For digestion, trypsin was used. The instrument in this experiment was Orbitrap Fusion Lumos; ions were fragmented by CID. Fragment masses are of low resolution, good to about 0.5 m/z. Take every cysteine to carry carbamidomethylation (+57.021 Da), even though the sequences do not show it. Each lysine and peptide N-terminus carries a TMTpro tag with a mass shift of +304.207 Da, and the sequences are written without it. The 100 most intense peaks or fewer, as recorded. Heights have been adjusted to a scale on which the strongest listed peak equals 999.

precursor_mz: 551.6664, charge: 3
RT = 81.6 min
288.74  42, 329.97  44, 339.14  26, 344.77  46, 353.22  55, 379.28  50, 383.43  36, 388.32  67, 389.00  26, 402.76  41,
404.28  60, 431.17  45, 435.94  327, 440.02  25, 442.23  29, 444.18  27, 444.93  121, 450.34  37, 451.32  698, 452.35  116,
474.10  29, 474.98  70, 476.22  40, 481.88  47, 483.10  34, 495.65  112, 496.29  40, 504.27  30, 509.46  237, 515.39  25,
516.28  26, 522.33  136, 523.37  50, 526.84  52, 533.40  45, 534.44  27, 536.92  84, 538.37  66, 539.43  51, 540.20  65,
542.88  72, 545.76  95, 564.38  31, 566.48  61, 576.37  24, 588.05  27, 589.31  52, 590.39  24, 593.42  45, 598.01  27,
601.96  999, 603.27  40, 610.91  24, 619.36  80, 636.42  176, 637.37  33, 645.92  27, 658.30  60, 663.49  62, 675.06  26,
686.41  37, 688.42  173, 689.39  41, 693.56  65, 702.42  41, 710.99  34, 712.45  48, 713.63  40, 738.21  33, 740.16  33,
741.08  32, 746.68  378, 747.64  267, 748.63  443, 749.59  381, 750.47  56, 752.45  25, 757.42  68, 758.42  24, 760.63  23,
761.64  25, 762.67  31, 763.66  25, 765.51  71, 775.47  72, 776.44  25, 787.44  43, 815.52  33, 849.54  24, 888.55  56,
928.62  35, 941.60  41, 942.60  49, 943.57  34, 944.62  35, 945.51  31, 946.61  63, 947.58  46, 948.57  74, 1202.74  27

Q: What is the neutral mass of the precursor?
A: Neutral mass: 1651.977 Da; formula: (m/z − 1.00728) × 3.

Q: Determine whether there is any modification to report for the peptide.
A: No, nothing to report.

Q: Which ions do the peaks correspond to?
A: {"451.32": "y(1)", "522.33": "y(2)", "636.42": "y(3)", "765.51": "y(4)", "688.42": "b(4)", "775.47": "b(5)", "888.55": "b(6)", "444.93": "b(6)(2+)", "509.46": "b(7)(2+)", "1202.74": "b(9)", "601.96": "b(9)(2+)", "435.94": "b(6)-18(2+)", "545.76": "precursor-18(3+)", "452.35": "y(1) 13C", "523.37": "y(2) 13C", "637.37": "y(3) 13C", "689.39": "b(4) 13C", "776.44": "b(5) 13C"}

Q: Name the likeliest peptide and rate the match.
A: GNLVSIENAK, 99%

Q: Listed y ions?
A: y1, y2, y3 and y4.

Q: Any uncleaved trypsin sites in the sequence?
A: No missed cleavages.